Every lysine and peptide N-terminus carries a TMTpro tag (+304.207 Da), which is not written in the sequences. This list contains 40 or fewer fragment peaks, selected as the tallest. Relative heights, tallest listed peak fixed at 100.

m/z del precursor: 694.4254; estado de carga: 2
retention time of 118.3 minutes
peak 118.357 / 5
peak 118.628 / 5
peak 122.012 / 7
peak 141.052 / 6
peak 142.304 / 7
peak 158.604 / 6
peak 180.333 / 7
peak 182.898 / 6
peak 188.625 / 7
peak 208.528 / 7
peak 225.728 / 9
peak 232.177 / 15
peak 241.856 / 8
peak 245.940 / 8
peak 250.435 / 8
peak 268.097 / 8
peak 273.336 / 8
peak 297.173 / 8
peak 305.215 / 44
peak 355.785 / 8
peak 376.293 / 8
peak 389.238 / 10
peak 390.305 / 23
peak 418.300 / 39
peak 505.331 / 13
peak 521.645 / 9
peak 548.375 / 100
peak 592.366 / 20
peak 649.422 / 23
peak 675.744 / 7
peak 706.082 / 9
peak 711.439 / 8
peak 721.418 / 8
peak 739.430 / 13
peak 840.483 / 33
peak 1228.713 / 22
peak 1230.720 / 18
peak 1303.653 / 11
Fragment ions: 305.215 = intact tag, 390.305 = a1, 418.300 = b1, 505.331 = b2, 548.375 = y2, 592.366 = b3, 649.422 = y3, 711.439 = a4, 721.418 = b4-H2O, 739.430 = b4, 840.483 = b5
First choice: ISSFTPK
Match probability: 99%
Mods: only the fixed ones
Theoretical neutral mass: 1386.8368 Da
Precursor mass error: -0.4 ppm
Explained intensity: 58%
Bond coverage: 5 of 6
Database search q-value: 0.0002
Protein: Regulating synaptic membrane exocytosis protein 1 (Rims1, Q99NE5)
Location: 1147-1153
Species: Mus musculus

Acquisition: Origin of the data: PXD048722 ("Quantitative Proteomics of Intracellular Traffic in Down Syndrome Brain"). Material from Mus musculus was analysed. Experimental condition: strain: Ts65Dn x B6C3F1 offspring; material: cerebral cortex synaptic fraction; extract: Triton-insoluble synaptic fraction. Proteins were digested with trypsin. Tandem mass spectra were obtained on Orbitrap Fusion.